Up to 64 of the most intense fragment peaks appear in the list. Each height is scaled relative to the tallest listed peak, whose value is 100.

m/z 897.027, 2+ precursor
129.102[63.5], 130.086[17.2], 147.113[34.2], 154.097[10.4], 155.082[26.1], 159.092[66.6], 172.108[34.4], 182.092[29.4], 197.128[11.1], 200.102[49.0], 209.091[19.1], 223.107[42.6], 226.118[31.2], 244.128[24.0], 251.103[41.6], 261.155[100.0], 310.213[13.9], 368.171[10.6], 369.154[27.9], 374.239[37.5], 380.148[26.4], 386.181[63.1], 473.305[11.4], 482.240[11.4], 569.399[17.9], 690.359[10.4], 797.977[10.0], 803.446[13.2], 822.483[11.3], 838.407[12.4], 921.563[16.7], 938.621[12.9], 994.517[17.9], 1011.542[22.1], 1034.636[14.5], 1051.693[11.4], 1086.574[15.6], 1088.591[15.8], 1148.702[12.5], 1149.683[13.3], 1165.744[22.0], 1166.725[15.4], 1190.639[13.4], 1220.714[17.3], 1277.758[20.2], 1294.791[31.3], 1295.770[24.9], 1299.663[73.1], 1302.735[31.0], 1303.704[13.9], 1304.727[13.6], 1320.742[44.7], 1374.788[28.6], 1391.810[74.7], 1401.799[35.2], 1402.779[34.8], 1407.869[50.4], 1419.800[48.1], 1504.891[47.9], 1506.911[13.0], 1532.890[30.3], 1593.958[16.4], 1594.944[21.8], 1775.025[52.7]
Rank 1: QAWLENIRPVLVINK
Probability correct: 99%
Mods: none
Matched intensity: 67%
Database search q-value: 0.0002
Measured neutral mass: 1792.039 Da
Peak assignments:
129.102,y1-H2O
130.086,y1-NH3
147.113,y1
159.092,Imm-W
172.108,a2
182.092,b2-H2O
197.128,int(PV)
200.102,b2
244.128,y2-NH3
261.155,y2
310.213,int(PVL)
368.171,b3-H2O
369.154,b3-NH3
374.239,y3
386.181,b3
473.305,y4
482.240,b4-NH3
838.407,b7-NH3
938.621,y8
994.517,b8-NH3
1011.542,b8
1051.693,y9
1148.702,y10-NH3
1165.744,y10
1190.639,b10-NH3
1277.758,y11-NH3
1294.791,y11
1302.735,b11-H2O
1303.704,b11-NH3
1320.742,b11
1391.810,a12
1401.799,b12-H2O
1402.779,b12-NH3
1407.869,y12
1419.800,b12
1504.891,a13
1532.890,b13
1593.958,y13

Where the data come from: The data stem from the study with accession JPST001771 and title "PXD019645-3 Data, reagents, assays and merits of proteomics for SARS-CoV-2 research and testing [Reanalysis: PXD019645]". Sample details: material: cells. The peptides come from proteins digested with trypsin. Which instrument? Orbitrap Fusion Lumos.